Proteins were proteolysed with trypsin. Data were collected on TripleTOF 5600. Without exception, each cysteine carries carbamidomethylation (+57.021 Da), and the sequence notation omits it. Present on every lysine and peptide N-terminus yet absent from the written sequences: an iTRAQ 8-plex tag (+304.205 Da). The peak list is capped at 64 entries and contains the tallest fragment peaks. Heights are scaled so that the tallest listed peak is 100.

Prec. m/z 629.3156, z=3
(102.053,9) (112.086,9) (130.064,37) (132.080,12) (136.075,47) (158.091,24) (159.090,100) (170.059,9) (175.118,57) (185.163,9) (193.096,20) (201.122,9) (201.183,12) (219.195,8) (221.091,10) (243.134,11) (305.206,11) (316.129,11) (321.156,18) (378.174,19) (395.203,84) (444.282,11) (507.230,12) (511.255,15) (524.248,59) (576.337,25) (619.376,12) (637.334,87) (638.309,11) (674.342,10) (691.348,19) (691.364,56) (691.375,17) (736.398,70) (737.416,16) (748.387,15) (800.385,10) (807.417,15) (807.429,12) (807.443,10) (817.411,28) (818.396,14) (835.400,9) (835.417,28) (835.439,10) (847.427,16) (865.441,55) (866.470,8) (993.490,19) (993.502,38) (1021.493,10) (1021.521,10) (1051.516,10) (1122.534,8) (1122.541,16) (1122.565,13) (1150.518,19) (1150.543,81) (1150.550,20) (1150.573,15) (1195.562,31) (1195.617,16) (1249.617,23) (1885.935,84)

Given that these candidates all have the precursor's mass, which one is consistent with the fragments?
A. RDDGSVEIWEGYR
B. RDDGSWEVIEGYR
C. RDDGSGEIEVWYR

Option B: RDDGSWEVIEGYR. Tally of matched b and y ions: 9 for A, 16 for B and 10 for C.

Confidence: firm
Labelled peaks:
112.086	imm R-NH3
136.075	imm Y
158.091	y1-NH3
159.090	imm W
175.118	y1
193.096	internal GY-CO
221.091	internal GY
243.134	internal IE
316.129	internal WE
321.156	y2-NH3
378.174	y3-NH3
395.203	y3
511.255	b6^2+
524.248	y4
576.337	b2
637.334	y5
674.342	b3-NH3
691.364	b3
736.398	y6
748.387	b4
807.429	a5
817.411	b5-H2O
818.396	b5-NH3
835.417	b5
847.427	y7-H2O
865.441	y7
993.502	a6
1021.493	b6
1051.516	y8
1122.541	a7
1150.543	b7
1195.562	y10
1249.617	b8
1885.935	parent